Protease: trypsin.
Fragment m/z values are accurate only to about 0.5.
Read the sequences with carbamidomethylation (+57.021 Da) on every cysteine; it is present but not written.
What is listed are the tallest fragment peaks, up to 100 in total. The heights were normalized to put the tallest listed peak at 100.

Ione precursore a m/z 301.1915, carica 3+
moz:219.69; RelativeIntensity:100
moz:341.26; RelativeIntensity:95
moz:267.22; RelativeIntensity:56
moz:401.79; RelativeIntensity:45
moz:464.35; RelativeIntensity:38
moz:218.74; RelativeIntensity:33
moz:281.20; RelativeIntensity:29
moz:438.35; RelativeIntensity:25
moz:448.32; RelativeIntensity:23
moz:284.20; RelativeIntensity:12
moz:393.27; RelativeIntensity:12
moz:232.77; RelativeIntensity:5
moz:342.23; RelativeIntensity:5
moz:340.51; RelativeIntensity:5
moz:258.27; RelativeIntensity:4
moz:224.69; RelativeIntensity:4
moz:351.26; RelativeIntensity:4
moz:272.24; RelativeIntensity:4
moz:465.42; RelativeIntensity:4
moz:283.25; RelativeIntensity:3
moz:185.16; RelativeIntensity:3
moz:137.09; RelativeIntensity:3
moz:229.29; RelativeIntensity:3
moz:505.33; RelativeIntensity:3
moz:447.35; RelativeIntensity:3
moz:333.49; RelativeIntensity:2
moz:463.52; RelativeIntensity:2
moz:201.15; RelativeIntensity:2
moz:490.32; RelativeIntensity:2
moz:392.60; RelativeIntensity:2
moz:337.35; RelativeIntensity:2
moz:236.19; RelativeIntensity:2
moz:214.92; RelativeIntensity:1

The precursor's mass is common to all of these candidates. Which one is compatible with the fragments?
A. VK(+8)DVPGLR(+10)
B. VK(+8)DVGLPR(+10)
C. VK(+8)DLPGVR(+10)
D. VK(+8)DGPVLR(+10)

C, VK(+8)DLPGVR(+10).

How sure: 0.99
Assigned peaks: y(1) at 185.16, y(2) at 284.20, y(3) at 341.26, y(4) at 438.35, y(4)^2+ at 219.69, y(7)^2+ at 401.79, b(2) at 236.19, b(3) at 351.26, b(4) at 464.35, b(4)^2+ at 232.77, b(5)^2+ at 281.20, b(4)-17 at 447.35, y(2)-17 or y(5)-18^2+ at 267.22, b(4) M+1 at 465.42